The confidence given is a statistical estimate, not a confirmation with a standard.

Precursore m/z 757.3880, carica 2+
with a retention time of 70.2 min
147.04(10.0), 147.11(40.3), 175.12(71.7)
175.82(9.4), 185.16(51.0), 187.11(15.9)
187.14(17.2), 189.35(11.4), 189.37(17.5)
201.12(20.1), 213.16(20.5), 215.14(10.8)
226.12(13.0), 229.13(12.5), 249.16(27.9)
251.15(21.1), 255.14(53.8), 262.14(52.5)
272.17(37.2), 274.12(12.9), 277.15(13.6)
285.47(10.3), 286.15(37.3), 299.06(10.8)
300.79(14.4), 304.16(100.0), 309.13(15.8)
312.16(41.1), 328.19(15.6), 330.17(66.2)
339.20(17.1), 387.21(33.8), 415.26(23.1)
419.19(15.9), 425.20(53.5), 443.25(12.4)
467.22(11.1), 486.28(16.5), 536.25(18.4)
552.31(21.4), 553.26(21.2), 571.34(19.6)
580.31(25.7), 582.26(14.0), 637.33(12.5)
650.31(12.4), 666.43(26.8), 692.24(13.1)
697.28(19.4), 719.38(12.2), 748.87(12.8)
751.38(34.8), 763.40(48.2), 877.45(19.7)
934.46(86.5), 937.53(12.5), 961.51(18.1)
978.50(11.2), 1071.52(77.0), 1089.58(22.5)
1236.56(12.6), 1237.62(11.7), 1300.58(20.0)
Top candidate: LTDIHGNPLQYDK
How sure: near certain
PTMs: none
Molecular formula: C67H104N18O22
Precursor mass error: +2.8 ppm
Share of listed intensity explained: 48%
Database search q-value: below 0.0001
Source protein: 3'(2'),5'-bisphosphate nucleotidase 1 (Bpnt1, Q9Z1N4)
Position in protein: 262-274
Protein's organism: Rattus norvegicus
Residues whose order the peaks leave open: L1-T2, P8-L9
Peak assignments:
147.04(10.0) = none, 147.11(40.3) = y1, 175.12(71.7) = none
175.82(9.4) = none, 185.16(51.0) = none, 187.11(15.9) = none
187.14(17.2) = a2, 189.35(11.4) = none, 189.37(17.5) = none
201.12(20.1) = none, 213.16(20.5) = none, 215.14(10.8) = b2
226.12(13.0) = none, 229.13(12.5) = none, 249.16(27.9) = none
251.15(21.1) = IH internal, 255.14(53.8) = none, 262.14(52.5) = y2
272.17(37.2) = none, 274.12(12.9) = none, 277.15(13.6) = none
285.47(10.3) = none, 286.15(37.3) = none, 299.06(10.8) = none
300.79(14.4) = none, 304.16(100.0) = none, 309.13(15.8) = HGN internal
312.16(41.1) = b3-H2O, 328.19(15.6) = none, 330.17(66.2) = b3
339.20(17.1) = PLQ internal, 387.21(33.8) = none, 415.26(23.1) = a4
419.19(15.9) = none, 425.20(53.5) = y3, 443.25(12.4) = b4
467.22(11.1) = TDIH internal, 486.28(16.5) = none, 536.25(18.4) = none
552.31(21.4) = a5, 553.26(21.2) = y4, 571.34(19.6) = none
580.31(25.7) = b5, 582.26(14.0) = none, 637.33(12.5) = b6
650.31(12.4) = y11^2, 666.43(26.8) = none, 692.24(13.1) = none
697.28(19.4) = none, 719.38(12.2) = none, 748.87(12.8) = parent-NH3^2
751.38(34.8) = b7, 763.40(48.2) = y6, 877.45(19.7) = y7
934.46(86.5) = y8, 937.53(12.5) = none, 961.51(18.1) = b9
978.50(11.2) = none, 1071.52(77.0) = y9, 1089.58(22.5) = b10
1236.56(12.6) = none, 1237.62(11.7) = none, 1300.58(20.0) = none

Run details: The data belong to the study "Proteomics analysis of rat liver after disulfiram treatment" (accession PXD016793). The sample was obtained from Rattus norvegicus. Sample details: strain: Sprague-Dawley; material: liver; treatment: none (standard diet alone); dose: 0 mg/kg body weight; medium: standard diet; time: 12 weeks. Proteins were subjected to digestion with trypsin. Tandem mass spectra were obtained on Q Exactive by means of HCD fragmentation.